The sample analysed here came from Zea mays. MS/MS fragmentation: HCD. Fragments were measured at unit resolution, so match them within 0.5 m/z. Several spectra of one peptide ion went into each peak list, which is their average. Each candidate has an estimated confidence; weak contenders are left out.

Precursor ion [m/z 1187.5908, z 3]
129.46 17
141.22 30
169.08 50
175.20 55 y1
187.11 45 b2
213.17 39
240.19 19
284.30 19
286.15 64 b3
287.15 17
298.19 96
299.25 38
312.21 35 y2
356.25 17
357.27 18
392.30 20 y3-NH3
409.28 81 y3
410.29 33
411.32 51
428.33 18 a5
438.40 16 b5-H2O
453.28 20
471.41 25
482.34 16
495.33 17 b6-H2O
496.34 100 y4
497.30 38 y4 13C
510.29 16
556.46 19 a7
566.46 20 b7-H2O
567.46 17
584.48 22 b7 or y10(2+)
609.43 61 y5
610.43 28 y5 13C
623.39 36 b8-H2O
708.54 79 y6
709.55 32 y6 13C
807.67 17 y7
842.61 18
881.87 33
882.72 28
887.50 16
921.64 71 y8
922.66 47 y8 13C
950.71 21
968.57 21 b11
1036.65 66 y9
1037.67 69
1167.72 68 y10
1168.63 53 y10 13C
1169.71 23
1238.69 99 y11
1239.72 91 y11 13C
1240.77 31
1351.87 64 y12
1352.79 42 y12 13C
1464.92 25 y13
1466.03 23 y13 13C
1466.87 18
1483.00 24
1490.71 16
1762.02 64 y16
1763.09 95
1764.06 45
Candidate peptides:
1. EGVIGGAGLDVFEDEPDVPAELLAMDNVVLSPHR - almost certain
PTMs: none | Calculated mass: 3559.7505 Da | Share of listed intensity explained: 61% | Backbone bonds with an ion: 17 of 33 | Residues whose order the peaks leave open: E1-G2, I4-V11, F12-V18, P19-E21